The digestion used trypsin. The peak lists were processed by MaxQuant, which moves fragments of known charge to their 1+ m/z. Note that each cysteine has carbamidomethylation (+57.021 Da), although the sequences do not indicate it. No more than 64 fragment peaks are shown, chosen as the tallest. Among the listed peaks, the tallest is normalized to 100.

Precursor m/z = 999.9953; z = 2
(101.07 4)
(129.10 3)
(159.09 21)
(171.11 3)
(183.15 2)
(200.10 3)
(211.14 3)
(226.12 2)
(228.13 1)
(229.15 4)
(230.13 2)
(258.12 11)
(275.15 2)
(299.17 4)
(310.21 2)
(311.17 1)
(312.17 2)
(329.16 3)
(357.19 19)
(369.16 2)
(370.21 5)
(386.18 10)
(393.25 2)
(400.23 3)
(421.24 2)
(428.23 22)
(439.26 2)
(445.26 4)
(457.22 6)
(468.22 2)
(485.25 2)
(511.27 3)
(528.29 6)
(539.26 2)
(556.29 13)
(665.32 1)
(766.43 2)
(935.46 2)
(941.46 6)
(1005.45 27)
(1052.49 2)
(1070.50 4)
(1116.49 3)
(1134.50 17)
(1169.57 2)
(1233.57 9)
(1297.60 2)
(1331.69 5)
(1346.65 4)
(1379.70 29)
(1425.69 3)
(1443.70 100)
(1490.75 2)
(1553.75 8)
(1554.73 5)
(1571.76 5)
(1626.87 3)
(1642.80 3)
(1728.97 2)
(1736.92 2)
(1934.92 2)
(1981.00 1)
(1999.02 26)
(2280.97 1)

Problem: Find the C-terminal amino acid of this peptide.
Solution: K (lysine).

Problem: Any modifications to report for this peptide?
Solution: Yes, it has oxidation on M15.

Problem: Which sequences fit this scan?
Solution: VAWAQPLVEPNEEEM(ox)LK 99%

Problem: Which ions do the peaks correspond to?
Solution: imm(Q) = 101.07 | y1-H2O = 129.10 | imm(W) = 159.09 | b2 = 171.11 | int(PL-CO) = 183.15 | int(AQ) = 200.10 | int(PL) = 211.14 | int(QP) = 226.12 | int(AW-CO) = 230.13 | int(AW) = 258.12 | int(PLV) = 310.21 | int(AWA) = 329.16 | b3 = 357.19 | int(WAQ) = 386.18 | a4 = 400.23 | b4 = 428.23 | int(PLVE) = 439.26 | int(AWAQ) = 457.22 | a5 = 528.29 | b5-NH3 = 539.26 | b5 = 556.29 | y5 = 665.32 | b7 = 766.43 | y16-H2O 2+ = 941.46 | y8 = 1005.45 | y9-CH4SO = 1070.50 | y9-H2O = 1116.49 | y9 = 1134.50 | y10-CH4SO = 1169.57 | y10 = 1233.57 | y11 = 1346.65 | y12-CH4SO = 1379.70 | y12-H2O = 1425.69 | y12 = 1443.70 | y13-H2O = 1553.75 | y13-NH3 = 1554.73 | y13 = 1571.76 | y14 = 1642.80